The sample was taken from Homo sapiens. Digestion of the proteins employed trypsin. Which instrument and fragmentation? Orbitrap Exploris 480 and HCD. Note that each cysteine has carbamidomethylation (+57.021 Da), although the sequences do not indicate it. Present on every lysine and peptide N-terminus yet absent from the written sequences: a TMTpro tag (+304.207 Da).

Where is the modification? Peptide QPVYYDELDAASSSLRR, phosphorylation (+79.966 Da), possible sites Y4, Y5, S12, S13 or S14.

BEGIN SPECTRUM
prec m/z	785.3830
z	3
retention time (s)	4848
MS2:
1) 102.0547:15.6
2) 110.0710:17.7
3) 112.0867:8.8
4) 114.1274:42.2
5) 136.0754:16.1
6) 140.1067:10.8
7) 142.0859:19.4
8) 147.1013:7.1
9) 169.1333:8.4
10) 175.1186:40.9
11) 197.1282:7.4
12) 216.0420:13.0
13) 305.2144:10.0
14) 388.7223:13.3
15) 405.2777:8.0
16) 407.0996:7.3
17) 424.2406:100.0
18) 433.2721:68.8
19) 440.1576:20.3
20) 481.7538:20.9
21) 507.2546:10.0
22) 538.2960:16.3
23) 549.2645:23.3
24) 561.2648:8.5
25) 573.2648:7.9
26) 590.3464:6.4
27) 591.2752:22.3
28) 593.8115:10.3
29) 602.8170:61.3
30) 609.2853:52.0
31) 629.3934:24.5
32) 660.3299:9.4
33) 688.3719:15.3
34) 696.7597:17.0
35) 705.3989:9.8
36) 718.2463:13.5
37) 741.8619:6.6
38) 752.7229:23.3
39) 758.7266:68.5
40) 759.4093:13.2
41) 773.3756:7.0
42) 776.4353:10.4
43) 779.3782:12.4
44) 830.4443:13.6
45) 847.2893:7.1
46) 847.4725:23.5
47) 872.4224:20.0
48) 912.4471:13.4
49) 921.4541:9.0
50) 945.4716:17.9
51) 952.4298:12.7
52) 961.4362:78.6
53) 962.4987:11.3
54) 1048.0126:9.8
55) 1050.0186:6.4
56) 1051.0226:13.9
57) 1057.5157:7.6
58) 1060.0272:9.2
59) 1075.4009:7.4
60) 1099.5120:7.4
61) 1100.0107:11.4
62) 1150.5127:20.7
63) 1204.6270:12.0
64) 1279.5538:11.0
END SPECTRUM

The signal assigned to y13^2 at 741.8619 and b4 at 872.4224 is compatible with Y4 and not with Y5. The ions y8^2 at 424.2406, y11^2 at 602.8170 and y8 at 847.4725 fit Y4 and not S12. The site that agrees with y8^2 at 424.2406, y11^2 at 602.8170 and y8 at 847.4725 is Y4 and not S13. The modification resides on Y4; written in full, QPVY(ph)YDELDAASSSLRR.

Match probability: 99%
Marked peaks: 102.0547 is E immonium; 112.0867 is R-NH3 immonium; 136.0754 is Y immonium; 169.1333 is PV-CO internal; 175.1186 is y1; 197.1282 is PV internal; 216.0420 is Y(ph) immonium; 305.2144 is whole tag; 388.7223 is y7^2; 405.2777 is a1; 407.0996 is Y(ph)Y internal; 424.2406 is y8^2; 433.2721 is b1; 440.1576 is PVY(ph) internal; 481.7538 is y9^2; 538.2960 is y10^2; 593.8115 is y11-H2O^2; 602.8170 is y11^2; 629.3934 is b3; 660.3299 is y12^2; 688.3719 is y6-NH3; 705.3989 is y6; 718.2463 is PVY(ph)YD internal; 741.8619 is y13^2; 752.7229 is prec-H3PO4^3; 759.4093 is y7-NH3; 776.4353 is y7; 779.3782 is prec-H2O^3; 830.4443 is y8-NH3; 847.2893 is PVY(ph)YDE internal; 847.4725 is y8; 872.4224 is b4; 945.4716 is y9-NH3; 952.4298 is y16-H2O^2; 961.4362 is y16^2; 962.4987 is y9; 1150.5127 is b6; 1204.6270 is y11; 1279.5538 is b7